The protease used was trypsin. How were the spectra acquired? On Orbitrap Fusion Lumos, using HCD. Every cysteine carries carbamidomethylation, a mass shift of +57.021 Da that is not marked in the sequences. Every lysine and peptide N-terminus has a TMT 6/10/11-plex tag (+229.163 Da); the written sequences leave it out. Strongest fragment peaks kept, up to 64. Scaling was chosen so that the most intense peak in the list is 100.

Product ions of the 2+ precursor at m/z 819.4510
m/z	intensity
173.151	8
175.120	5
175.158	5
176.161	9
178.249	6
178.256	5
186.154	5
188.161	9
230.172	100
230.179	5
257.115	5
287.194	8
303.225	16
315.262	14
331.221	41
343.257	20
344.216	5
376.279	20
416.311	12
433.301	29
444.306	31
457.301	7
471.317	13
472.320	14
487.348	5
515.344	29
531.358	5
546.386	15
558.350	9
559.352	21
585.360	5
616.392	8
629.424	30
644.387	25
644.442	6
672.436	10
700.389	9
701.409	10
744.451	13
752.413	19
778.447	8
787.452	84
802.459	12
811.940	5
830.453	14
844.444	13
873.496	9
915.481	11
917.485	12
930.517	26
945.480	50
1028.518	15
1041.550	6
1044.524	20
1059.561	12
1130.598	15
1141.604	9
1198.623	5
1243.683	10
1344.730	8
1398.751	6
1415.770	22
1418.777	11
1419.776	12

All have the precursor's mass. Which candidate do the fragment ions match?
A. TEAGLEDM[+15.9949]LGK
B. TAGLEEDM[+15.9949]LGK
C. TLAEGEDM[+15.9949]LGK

C, which is TLAEGEDM[+15.9949]LGK. b and y ions matched to peaks: 7 for A, 7 for B and 10 for C.

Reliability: almost certain
What each peak is:
ion	m/z
whole tag	230.17
a1	303.23
b1	331.22
y1	376.28
a2	416.31
y2	433.30
b2	444.31
a3	487.35
b3	515.34
y3	546.39
a4	616.39
y4-CH4SO	629.42
b4	644.39
b5	701.41
y5-CH4SO	744.45
precursor-CH4SO²⁺	787.45
a6	802.46
b6	830.45
y6-CH4SO	873.50
a7	917.49
y7-CH4SO	930.52
b7	945.48
b8-CH4SO	1028.52
y8-CH4SO	1059.56
y9-CH4SO	1130.60
b9-CH4SO	1141.60
b10-CH4SO	1198.62
y10-CH4SO	1243.68